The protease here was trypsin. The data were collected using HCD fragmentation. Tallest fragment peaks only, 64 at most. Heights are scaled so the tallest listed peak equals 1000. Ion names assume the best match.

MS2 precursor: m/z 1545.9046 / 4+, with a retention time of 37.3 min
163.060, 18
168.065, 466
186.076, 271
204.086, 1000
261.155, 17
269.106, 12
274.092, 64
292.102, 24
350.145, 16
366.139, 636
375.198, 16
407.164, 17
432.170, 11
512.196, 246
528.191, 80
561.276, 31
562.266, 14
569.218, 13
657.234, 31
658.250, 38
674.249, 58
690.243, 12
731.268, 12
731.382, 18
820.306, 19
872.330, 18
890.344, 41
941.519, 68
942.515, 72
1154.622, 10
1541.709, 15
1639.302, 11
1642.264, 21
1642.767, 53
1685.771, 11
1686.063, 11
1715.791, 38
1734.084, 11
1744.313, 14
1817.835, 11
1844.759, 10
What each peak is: none made
What it could be: none found
Precursor neutral mass: 6179.589 Da